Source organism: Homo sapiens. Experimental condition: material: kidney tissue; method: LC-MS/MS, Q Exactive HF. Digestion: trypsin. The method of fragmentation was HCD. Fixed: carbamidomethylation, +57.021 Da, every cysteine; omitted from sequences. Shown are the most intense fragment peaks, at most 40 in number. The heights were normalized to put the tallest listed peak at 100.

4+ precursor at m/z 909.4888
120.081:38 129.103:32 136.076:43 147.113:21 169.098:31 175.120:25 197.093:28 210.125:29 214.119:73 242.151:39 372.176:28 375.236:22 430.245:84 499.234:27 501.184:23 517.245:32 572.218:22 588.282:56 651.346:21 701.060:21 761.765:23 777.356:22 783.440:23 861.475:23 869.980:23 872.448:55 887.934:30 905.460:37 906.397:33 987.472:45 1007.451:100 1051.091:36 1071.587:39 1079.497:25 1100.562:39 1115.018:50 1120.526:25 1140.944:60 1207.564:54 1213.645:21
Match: VNPGGGITATKPVTSGEQKPIPALLSLTEESMPWK picked at isotope +1, 60%; alternatively anything else, 40%
Neutral mass: 3633.926 Da (M+1 peak)
Annotated peaks: 147.113 (y1), 430.245 (y3), 777.356 (y6), 906.397 (y7), 1007.451 (y8), 1120.526 (y9), 1207.564 (y10), 1140.944 (y33+++), 214.119 (b2), 129.103 (y1-H2O), 197.093 (b2-NH3)